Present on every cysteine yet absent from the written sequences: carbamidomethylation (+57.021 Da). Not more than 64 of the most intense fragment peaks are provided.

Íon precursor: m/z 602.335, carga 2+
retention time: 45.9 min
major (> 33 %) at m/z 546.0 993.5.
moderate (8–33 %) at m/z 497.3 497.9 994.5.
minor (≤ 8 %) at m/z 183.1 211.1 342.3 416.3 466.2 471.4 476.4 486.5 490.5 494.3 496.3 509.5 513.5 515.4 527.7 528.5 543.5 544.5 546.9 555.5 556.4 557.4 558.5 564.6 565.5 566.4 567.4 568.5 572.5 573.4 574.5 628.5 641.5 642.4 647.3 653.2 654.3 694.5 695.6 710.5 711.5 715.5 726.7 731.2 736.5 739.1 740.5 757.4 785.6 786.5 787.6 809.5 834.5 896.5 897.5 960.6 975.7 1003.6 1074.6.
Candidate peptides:
- LPPSVDTYALK, probability 99%
Modifications: none; Molecular formula: C56H90N12O17; Theoretical neutral mass: 1202.6547 Da; Matched intensity: 63%; Protein match: Polyadenylate-binding protein (TCDM_00069, V5DUJ1); Protein positions: 103-113; Species: Trypanosoma cruzi; Order taken from the database: V5-K11
Annotated peaks: 183.1 a2, 211.1 b2, 497.3 y9^2, 546.0 y10^2, 809.5 y7, 896.5 y8, 897.5 y8 isotope, 975.7 y9-18, 993.5 y9, 994.5 y9 isotope

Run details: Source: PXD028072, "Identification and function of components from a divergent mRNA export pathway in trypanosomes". The sample material stems from Trypanosoma cruzi Dm28c. Conditions of this sample: strain: Dm28c; treatment: pull-down bait TcSub2. Enzymatic digestion was performed using trypsin. Spectra were acquired on LTQ Orbitrap XL ETD. Low-resolution MS/MS; allow 0.5 m/z on fragment masses.